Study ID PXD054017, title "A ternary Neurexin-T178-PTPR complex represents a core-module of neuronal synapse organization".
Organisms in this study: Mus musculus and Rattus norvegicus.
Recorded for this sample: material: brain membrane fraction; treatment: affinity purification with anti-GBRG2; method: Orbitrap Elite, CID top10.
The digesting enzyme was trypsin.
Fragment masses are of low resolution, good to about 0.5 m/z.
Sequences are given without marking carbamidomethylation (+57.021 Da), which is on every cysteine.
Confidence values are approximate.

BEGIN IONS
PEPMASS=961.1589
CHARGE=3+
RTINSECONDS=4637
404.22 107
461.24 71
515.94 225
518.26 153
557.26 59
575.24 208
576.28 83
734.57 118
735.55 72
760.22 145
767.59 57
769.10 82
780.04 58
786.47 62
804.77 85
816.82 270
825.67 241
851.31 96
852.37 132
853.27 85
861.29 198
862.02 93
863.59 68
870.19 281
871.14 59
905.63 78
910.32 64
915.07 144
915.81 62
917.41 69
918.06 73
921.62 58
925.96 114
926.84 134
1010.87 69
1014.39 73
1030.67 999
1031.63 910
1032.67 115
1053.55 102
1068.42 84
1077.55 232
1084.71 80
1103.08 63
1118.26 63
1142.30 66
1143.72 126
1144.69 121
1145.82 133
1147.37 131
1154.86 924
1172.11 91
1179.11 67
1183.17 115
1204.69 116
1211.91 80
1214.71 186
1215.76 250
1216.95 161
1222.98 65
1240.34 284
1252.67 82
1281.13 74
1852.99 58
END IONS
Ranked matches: {"[Formyl]-GGGGFGGGPGPGGLQSGQTIALPAQGLIEFR": "35%"}
Neutral mass: 2880.455 Da
Peak labels:
404.22  b5+
461.24  b6+
515.94  y9++
518.26  b7+
557.26  b8-H2O+
575.24  b8+
576.28  b8+ iso1
734.57  y6+
735.55  y6+ iso1
769.10  b19-H2O++
825.67  b20-H2O++
851.31  y16++
870.19  b21++
915.07  y17++
917.41  b22-H2O++
926.84  b22++
1030.67  y9+
1053.55  b14+
1077.55  y21++
1103.08  b26++
1143.72  y10+
1214.71  y11+